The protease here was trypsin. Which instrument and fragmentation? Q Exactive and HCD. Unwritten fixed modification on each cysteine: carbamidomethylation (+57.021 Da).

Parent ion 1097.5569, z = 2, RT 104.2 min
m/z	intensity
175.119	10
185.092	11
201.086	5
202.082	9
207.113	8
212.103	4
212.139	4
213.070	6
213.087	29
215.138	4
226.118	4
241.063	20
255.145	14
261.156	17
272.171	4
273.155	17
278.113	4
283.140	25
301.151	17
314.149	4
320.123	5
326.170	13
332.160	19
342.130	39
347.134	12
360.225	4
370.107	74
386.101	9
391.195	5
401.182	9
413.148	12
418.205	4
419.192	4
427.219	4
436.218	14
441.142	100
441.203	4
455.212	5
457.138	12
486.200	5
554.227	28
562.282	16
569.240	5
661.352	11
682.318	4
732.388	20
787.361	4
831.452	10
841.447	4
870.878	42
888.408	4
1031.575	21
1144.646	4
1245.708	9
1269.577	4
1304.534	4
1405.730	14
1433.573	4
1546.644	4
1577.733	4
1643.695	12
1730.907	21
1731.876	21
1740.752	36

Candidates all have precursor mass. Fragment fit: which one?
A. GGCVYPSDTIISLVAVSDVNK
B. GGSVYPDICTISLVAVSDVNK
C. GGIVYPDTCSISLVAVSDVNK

Pick B, GGSVYPDICTISLVAVSDVNK. Matching the b and y ions to the spectrum gives 8 for A, 13 for B and 8 for C.

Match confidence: 99%
Identified fragments:
* 202.082 = b3
* 261.156 = y2
* 273.155 = a4
* 283.140 = b4-H2O
* 301.151 = b4
* 326.170 = internal PDI
* 360.225 = y3
* 486.200 = internal PDIC
* 562.282 = y5
* 661.352 = y6
* 732.388 = y7
* 831.452 = y8
* 1031.575 = y10
* 1144.646 = y11
* 1245.708 = y12
* 1405.730 = y13
* 1730.907 = y16